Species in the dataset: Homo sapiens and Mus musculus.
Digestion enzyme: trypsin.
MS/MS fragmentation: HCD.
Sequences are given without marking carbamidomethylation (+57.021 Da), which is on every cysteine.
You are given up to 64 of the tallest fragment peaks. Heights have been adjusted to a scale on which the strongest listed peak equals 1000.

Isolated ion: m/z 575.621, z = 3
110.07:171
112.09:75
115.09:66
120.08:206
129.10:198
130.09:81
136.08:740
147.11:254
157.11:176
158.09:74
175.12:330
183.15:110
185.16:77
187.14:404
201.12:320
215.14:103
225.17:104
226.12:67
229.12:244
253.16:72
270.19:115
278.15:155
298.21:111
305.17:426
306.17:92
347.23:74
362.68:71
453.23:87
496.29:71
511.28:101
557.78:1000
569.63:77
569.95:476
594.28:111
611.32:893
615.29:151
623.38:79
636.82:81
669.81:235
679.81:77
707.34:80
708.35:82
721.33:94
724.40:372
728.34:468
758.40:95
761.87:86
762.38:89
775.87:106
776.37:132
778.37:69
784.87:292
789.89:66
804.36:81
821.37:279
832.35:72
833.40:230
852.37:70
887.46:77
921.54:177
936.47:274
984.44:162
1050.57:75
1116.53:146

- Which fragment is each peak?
  112.09 = immonium R-NH3 | 120.08 = immonium F | 136.08 = immonium Y | 157.11 = y1-H2O | 158.09 = y1-NH3 | 175.12 = y1 | 201.12 = int N(+0.98)L-CO | 229.12 = int N(+0.98)L | 253.16 = b2-NH3 | 270.19 = b2 | 305.17 = y4++ | 306.17 = b5++ | 362.68 = y5++ | 453.23 = y3 | 496.29 = b4 | 557.78 = y8++ | 569.63 = prec-H2O+++ | 569.95 = prec-NH3+++ | 594.28 = b5-NH3 | 611.32 = b5 | 615.29 = y9++ | 636.82 = b10++ | 679.81 = y10++ | 707.34 = y5-NH3 | 724.40 = b6 | 728.34 = y11++ | 775.87 = b12++ | 776.37 = y12-NH3++ | 784.87 = y12++ | 821.37 = y6-NH3 | 887.46 = b7 | 984.44 = y7-NH3 | 1116.53 = b9

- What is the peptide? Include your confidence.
  RLPEN(+0.98)LYNDRMFR - confident

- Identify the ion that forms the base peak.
  m/z: 557.78 | Ion: y8++ | Description: the last 8 residues (LYNDRMFR), charge 2+

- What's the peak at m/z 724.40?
  The peak at m/z 724.40 is b6: the first 6 residues (RLPENL), charge 1+.